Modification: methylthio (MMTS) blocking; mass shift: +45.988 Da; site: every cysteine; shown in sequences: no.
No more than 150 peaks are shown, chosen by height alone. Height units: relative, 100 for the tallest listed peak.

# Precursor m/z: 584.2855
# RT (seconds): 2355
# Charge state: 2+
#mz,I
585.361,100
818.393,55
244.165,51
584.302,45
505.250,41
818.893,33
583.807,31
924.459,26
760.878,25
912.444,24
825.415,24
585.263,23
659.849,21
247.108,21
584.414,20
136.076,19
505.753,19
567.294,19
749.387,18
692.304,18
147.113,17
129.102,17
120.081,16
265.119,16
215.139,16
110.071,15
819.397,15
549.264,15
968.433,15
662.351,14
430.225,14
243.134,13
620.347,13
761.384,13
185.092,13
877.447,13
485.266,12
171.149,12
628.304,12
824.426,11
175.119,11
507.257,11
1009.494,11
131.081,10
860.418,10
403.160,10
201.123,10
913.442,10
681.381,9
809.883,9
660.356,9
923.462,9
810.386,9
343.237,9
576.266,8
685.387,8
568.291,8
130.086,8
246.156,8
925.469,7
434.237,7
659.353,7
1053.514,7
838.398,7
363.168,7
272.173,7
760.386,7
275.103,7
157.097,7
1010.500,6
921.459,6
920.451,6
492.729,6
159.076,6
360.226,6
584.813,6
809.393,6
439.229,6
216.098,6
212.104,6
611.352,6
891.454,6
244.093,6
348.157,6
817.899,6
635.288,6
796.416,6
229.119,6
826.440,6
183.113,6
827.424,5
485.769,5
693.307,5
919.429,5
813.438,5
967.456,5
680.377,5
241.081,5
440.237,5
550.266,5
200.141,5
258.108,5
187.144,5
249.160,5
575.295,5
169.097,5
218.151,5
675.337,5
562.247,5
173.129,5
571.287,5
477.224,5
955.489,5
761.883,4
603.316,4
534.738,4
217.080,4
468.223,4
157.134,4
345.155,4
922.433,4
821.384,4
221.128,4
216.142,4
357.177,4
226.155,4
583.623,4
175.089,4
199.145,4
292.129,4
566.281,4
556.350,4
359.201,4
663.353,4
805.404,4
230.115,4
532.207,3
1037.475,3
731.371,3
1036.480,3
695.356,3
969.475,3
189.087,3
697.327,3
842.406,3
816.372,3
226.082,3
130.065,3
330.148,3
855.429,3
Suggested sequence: SAPSYLDSATR, probability 99%
Modified residues: none
Intensity explained: 15%
Protein match: Protein phosphatase 6, regulatory subunit 1 (Ppp6r1, A0ABK0LTU6)
Protein positions: 821-831
Taxon: Rattus norvegicus
Measured neutral mass: 1166.556 Da
Fragment matches: 175.119 is y1; 434.237 is y4; 549.264 is y5; 662.351 is y6; 825.415 is y7; 912.444 is y8; 1009.494 is y9; 505.250 is y9++; 159.076 is b2; 131.081 is a2; 136.076 is imm. Y; 505.753 is y9++ isotope; 550.266 is y5 isotope; 663.353 is y6 isotope; 913.442 is y8 isotope; 1010.500 is y9 isotope

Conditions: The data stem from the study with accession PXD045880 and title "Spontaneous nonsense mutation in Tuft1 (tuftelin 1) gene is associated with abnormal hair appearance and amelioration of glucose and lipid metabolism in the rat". Sample: Rattus norvegicus. Recorded for this sample: strain: BXH6 recombinant inbred; material: liver; genotype: Tuft1 nonsense mutant. Proteolysis: trypsin. Fragment spectra were generated by HCD and measured on Orbitrap Exploris 480.